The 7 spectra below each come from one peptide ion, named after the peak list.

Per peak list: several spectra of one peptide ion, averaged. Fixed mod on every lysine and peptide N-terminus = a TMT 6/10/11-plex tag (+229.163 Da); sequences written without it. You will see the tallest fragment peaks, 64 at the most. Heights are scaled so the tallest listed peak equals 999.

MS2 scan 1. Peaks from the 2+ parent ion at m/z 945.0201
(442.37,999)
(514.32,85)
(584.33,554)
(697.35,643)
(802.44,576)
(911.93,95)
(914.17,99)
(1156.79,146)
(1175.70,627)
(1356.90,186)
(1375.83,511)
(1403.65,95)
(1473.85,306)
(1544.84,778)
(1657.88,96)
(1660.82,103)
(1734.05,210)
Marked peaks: 442.37 y4; 584.33 b4-H2O; 697.35 b5-H2O; 802.44 b6; 1473.85 y15; 1544.84 y16; 1657.88 b15
Top candidate: DAVSLSGGPSFTVPLGR
Chance of being right: 90%
Close rivals: n/a

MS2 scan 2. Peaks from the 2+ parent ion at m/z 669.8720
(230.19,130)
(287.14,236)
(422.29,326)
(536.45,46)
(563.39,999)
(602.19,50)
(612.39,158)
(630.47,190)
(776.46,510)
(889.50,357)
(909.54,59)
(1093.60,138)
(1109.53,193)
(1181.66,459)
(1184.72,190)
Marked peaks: 287.14 b1; 422.29 a2; 563.39 b3; 612.39 y6-NH3; 776.46 y7; 889.50 y8; 1093.60 b8
Top candidate: GYLFPTNAAR
Chance of being right: 90%
Close rivals: n/a

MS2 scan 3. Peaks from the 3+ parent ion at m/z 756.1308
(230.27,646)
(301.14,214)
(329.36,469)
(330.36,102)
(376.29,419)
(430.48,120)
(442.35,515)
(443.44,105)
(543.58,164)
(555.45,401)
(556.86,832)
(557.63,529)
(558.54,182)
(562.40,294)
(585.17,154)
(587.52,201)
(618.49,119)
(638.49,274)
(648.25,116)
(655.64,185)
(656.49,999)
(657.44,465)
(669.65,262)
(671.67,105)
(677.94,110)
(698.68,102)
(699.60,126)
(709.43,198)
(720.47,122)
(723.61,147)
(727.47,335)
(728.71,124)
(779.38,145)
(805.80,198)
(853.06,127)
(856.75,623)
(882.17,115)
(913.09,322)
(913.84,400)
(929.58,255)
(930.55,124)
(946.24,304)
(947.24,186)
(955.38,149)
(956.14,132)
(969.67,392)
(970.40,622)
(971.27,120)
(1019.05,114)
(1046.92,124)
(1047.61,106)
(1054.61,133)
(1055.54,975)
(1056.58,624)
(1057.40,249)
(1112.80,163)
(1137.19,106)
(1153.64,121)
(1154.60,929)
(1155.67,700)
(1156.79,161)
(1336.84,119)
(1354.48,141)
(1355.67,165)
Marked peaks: 329.36 b1; 376.29 y1; 442.35 b2; 443.44 b2 isotope; 555.45 b3; 556.86 b6(2+); 562.40 y3; 638.49 b4-H2O; 656.49 b4; 657.44 b4 isotope; 669.65 b8(2+); 709.43 y4; 779.38 b10(2+); 853.06 b11(2+); 856.75 y11(2+); 913.09 y12(2+); 929.58 y6; 930.55 y6 isotope; 946.24 b13(2+); 969.67 y13(2+); 1112.80 b6; 1154.60 y8; 1155.67 y8 isotope
Top candidate: VLLTVKPQYGFGEK
Chance of being right: 99%
Close rivals: n/a

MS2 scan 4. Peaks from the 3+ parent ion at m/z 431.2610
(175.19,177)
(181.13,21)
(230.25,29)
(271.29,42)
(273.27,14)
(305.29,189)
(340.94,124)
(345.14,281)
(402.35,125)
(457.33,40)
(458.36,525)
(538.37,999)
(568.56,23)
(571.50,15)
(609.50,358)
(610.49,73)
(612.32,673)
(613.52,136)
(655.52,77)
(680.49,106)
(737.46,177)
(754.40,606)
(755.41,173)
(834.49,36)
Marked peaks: 175.19 y1; 271.29 y2-NH3; 305.29 y5(2+); 340.94 y6(2+); 345.14 b1; 458.36 b2; 538.37 y4; 609.50 y5; 610.49 y5 isotope; 612.32 b4; 680.49 y6; 737.46 y7; 754.40 b6; 755.41 b6 isotope; 834.49 y8
Top candidate: DIPGAAHLLR
Chance of being right: 99%
Close rivals: n/a

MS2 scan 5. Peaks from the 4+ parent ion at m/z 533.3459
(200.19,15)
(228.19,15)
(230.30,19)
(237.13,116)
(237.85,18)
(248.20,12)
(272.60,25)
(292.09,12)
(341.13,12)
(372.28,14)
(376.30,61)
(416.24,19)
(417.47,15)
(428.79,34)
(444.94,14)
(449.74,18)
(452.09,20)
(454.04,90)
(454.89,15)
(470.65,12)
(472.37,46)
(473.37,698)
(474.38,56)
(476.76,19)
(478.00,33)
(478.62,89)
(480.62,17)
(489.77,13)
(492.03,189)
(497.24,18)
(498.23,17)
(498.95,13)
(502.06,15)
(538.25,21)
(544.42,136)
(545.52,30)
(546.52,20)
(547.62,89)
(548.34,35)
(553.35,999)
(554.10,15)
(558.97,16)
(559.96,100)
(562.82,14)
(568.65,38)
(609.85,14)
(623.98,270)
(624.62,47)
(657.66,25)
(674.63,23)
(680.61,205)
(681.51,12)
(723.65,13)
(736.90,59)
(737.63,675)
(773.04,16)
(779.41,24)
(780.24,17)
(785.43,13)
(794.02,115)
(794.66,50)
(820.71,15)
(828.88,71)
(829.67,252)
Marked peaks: 237.13 y2(2+); 376.30 y1; 428.79 b4(2+); 473.37 y2; 474.38 y2 isotope; 478.62 b5(2+); 544.42 y3; 545.52 y3 isotope; 559.96 b6(2+); 623.98 b7(2+); 657.66 y4; 680.61 b8(2+); 737.63 b9(2+); 794.02 b10(2+); 829.67 b11(2+)
Top candidate: KVGLVYQLNIAPK
Chance of being right: 99%
Close rivals: n/a

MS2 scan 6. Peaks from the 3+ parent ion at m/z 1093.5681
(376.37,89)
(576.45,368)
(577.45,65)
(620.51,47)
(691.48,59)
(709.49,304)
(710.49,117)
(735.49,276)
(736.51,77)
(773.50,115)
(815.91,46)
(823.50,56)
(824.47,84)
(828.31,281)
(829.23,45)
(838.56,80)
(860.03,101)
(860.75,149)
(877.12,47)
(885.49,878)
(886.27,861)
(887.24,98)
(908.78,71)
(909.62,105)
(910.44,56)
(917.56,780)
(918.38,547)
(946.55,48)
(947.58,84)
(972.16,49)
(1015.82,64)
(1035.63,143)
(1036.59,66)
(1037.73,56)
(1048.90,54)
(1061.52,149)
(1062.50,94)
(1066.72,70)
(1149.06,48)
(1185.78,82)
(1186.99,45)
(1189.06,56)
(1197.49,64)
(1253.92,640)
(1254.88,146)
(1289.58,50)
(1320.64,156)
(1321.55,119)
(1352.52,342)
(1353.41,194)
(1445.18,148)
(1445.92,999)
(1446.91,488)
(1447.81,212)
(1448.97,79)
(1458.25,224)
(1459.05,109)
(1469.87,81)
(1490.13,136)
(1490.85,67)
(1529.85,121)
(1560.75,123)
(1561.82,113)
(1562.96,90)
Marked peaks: 376.37 y1; 576.45 y3; 577.45 y3 isotope; 691.48 y4; 773.50 b5; 860.03 b11(2+); 909.62 y6; 910.44 y6 isotope; 917.56 b12(2+); 1185.78 y8 or b16(2+); 1253.92 y17(2+); 1352.52 b19(2+); 1445.92 y10; 1446.91 y10 isotope; 1490.13 y21(2+); 1560.75 y11; 1561.82 y11 isotope
Top candidate: APM[Oxidation]IDNPDFKDDPYIYAFDSLK
Chance of being right: 99%
Close rivals: n/a

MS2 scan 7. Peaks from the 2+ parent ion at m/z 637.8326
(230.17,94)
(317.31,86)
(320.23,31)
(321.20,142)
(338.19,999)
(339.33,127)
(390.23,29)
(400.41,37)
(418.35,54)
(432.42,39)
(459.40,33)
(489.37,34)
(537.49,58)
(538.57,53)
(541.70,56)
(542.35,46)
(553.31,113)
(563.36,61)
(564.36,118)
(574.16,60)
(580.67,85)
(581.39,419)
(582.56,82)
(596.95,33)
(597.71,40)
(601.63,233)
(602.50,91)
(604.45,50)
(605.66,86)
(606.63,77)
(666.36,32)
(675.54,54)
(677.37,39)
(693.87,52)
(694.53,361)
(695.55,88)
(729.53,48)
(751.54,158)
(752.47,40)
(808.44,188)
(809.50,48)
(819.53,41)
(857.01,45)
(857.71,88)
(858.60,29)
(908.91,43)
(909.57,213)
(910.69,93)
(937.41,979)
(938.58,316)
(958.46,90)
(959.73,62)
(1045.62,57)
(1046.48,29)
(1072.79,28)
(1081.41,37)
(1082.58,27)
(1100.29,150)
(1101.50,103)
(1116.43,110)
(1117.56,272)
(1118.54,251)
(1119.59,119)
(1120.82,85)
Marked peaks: 317.31 b1; 320.23 y2-H2O; 321.20 y2-NH3; 338.19 y2; 390.23 a2; 400.41 b2-H2O; 418.35 b2; 553.31 a3; 564.36 y5-NH3 or b3-NH3; 581.39 y5 or b3; 694.53 y6 or b4; 751.54 b5; 752.47 b5 isotope; 808.44 b6; 809.50 b6 isotope; 857.71 y7; 858.60 y7 isotope; 909.57 a7; 937.41 b7; 938.58 b7 isotope; 958.46 y8
Top candidate: STYIGGEYR
Chance of being right: 99%
Close rivals: n/a

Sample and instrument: In terms of species, the sample is from Zea mays. Which fragmentation method? CID. MS2 resolution: low (0.5 m/z tolerance).